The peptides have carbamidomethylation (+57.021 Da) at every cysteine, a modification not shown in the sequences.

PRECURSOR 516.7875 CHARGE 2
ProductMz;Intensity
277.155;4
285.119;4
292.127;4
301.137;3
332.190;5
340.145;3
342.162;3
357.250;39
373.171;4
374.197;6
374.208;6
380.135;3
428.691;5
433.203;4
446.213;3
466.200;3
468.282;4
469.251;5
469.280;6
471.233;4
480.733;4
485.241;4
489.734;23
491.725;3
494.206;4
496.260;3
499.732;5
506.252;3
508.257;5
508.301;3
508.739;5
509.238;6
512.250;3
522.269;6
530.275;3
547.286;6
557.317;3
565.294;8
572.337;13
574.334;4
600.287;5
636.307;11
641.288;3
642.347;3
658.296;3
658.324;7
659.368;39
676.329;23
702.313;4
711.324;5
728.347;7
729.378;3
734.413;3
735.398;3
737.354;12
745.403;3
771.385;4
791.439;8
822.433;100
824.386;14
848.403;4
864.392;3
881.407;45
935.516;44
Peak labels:
int. LY 277.155
y3 357.250
b3 374.208
y4-NH3 468.282
y5 572.337
y6-NH3 642.347
b6-H2O 658.324
y6 659.368
b6 676.329
y7 822.433
y8 935.516
Rank 1: PLYSSQPLK
P(correct): 99%
Modifications: none; Formula: C48H77N11O14; Monoisotopic mass: 1031.5651 Da; Precursor error: -4.5 ppm; Explained intensity: 48%; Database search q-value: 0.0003; Source protein: Cysteine--tRNA ligase (cysS, A0ABY0LMX5); Observed mass: 1031.560 Da; Stretches of unproven order: S5-Q6, P7-K9

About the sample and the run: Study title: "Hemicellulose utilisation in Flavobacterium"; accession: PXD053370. Source organism: Flavobacterium sp. F52. Enzyme used for proteolysis: trypsin. Instrument = Orbitrap Fusion.